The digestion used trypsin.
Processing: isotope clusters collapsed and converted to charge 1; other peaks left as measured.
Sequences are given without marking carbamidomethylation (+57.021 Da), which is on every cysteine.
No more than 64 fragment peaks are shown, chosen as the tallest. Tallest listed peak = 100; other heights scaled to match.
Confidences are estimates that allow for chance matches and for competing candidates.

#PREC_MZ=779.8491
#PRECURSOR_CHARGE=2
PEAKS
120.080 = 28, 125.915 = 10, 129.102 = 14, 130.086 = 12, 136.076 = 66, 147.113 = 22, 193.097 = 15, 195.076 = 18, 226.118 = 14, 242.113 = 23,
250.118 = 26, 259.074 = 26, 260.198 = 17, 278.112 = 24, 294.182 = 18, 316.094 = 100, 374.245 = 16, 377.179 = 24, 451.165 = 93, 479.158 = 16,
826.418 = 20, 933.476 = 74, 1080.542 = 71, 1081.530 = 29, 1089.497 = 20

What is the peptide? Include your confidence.
#1 (pyro)-QM(ox)GYFTQEEWLK	very high

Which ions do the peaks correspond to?
316.09: b3, 451.17: a4, 933.48: y7, 1080.54: y8, 136.08: imm Y, 120.08: imm F, 259.07: b2, 377.18: internal-FTQ, 147.11: y1, 195.08: b2-CH4SO, 260.20: y2, 479.16: b4, 129.10: y1-H2O, 130.09: y1-NH3

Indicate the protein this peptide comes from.
Defective in cullin neddylation protein (LOC113505934, A0A7E5WWS6, Trichoplusia ni), residues 104 to 115.